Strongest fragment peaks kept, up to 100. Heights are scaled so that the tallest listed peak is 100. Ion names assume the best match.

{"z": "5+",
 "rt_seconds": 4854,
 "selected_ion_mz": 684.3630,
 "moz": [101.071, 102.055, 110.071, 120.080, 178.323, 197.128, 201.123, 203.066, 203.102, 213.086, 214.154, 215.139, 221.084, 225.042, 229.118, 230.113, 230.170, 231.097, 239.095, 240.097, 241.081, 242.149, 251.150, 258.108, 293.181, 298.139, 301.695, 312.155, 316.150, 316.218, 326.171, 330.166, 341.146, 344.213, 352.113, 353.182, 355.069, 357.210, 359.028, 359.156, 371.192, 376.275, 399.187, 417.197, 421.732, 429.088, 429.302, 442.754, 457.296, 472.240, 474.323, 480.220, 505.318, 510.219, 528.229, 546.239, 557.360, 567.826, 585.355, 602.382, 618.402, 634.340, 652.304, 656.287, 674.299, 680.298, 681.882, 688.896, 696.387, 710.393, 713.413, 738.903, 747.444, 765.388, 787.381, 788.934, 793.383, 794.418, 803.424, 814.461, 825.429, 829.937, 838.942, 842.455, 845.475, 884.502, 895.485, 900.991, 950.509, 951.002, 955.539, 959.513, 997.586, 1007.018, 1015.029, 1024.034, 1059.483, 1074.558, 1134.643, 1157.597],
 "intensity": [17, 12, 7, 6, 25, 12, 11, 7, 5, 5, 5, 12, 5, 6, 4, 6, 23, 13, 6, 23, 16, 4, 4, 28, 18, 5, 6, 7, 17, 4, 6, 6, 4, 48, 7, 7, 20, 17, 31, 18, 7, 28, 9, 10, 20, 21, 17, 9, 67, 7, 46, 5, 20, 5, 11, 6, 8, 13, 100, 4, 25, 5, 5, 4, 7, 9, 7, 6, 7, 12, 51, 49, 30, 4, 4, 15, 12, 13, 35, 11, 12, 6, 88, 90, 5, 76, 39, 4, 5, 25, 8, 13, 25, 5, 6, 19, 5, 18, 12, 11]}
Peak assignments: y1 376.275, y2 505.318, y3 618.402, y4 747.444, y5 884.502, y5^2 442.754, y6 997.586, y7 1134.643, y7^2 567.826, y8^2 681.882, y9^2 710.393, y10^2 738.903, y11^2 803.424, y12^2 838.942, y13^2 895.485, y14^2 959.513, y15^2 1024.034, y16^2 1074.558, b1 344.213, b2 457.296, b3 585.355, b4 713.413, b5 842.455, b6 955.539, b8 1157.597, y11-H2O^2 794.418, y12-H2O^2 829.937, y14-H2O^2 950.509, y14-NH3^2 951.002, y15-H2O^2 1015.029, b4-NH3 696.387, b5-NH3 825.429, a1 316.218, a2 429.302, a3 557.360, a5 814.461, internal LT-H2O 197.128, internal IS 201.123, internal SD 203.066, internal TE-CO 203.102, internal TE-H2O 213.086, internal LQ-CO 214.154, internal LT 215.139, internal DL 229.118, internal QE-CO 230.113, internal TE 231.097, internal QE-H2O 240.097, internal LQ 242.149, internal HI 251.150, internal QE 258.108, internal ISD-H2O 298.139, internal EIS-H2O 312.155, internal ISD 316.150, internal EIS 330.166, internal TEQ-H2O 341.146, internal QEI-H2O 353.182, internal TEQ 359.156, internal QEI 371.192, internal SDLT 417.197, internal LTEQ 472.240, internal GGK[Succinyl]H 480.220, immonium Q 101.071, immonium E 102.055, immonium H 110.071, tag ion 230.170
Best hit: [TMT6plex]-NLQQEISDLTEQIAEGGK[Succinyl]HIHELEK[TMT6plex]
Confidence: strong, 90%
Modified residues: a TMT 6/10/11-plex tag on the N-terminus, succinylation on K18 and a TMT 6/10/11-plex tag on K25
Calculated monoisotopic mass: 3416.7829 Da
Share of listed intensity explained: 77%
Backbone bonds with an ion: 23 of 24
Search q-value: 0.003
Measured neutral mass: 3416.779 Da
Stretches of unproven order: S7-D8

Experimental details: Species sampled: Mus musculus. Experimental condition: strain: C57BL/6J; material: quadriceps muscle; extract: TiO2 phosphopeptide enrichment (acetyl-lysine flow-through); sex: female; mixed groups: young, aged, aged + Corylin, pooled reference. The peptides come from proteins digested with trypsin. MS instrument: Orbitrap Fusion Lumos.